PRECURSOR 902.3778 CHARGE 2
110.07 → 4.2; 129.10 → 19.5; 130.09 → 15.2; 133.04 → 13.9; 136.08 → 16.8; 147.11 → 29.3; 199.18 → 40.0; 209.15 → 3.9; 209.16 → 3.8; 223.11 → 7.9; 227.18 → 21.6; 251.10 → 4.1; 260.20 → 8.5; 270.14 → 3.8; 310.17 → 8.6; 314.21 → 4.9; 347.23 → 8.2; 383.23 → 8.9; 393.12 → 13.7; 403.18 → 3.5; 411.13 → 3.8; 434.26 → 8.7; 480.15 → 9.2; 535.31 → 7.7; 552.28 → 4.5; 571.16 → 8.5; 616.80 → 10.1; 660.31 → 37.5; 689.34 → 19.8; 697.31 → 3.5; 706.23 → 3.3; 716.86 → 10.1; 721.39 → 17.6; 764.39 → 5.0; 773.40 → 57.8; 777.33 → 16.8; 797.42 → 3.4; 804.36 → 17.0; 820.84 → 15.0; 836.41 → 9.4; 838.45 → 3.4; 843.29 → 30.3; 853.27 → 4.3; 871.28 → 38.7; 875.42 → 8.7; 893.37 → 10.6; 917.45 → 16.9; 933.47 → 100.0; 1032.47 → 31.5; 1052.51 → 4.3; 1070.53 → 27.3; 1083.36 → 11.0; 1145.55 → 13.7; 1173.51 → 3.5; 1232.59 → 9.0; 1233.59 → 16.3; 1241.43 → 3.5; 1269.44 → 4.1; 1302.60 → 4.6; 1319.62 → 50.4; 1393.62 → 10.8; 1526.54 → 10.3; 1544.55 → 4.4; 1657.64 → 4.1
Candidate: YSC(+57.02)C(+57.02)YHPDWTSSIK, near certain, 99%
Modifications: carbamidomethylation on C3 and carbamidomethylation on C4
Monoisotopic mass: 1802.7392 Da
Explained intensity: 55%
Bond coverage: 13 of 13
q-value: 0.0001
Organism: Homo sapiens
Measured neutral mass: 1802.741 Da
Residues the ladder does not order: none
Annotation: imm H at 110.07; y1-H2O at 129.10; y1-NH3 at 130.09; imm C(cam) at 133.04; imm Y at 136.08; y1 at 147.11; a2 at 223.11; b2 at 251.10; y2 at 260.20; y3 at 347.23; b3-H2O at 393.12; b3 at 411.13; y4 at 434.26; y5 at 535.31; b4 at 571.16; y11^2 at 697.31; y6 at 721.39; y12^2 at 777.33; y13^2 at 820.84; y7 at 836.41; a6 at 843.29; b6-H2O at 853.27; b6 at 871.28; prec-H2O^2 at 893.37; y8 at 933.47; y9-H2O at 1052.51; y9 at 1070.53; b8 at 1083.36; y10 at 1233.59; b9 at 1269.44; y11 at 1393.62; b12-H2O at 1526.54; b12 at 1544.55; b13 at 1657.64

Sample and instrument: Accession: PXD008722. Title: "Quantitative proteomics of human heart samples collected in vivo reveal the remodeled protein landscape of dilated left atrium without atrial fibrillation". The sample derives from Homo sapiens. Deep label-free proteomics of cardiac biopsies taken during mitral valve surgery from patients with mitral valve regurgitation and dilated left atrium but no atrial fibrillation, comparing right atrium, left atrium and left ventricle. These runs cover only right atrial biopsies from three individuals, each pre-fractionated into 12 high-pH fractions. Sample details: material: right atrium biopsy; clinical group: mitral valve regurgitation; fraction: 7. Proteins were digested with trypsin. The instrument was Q Exactive, and the fragmentation method was HCD.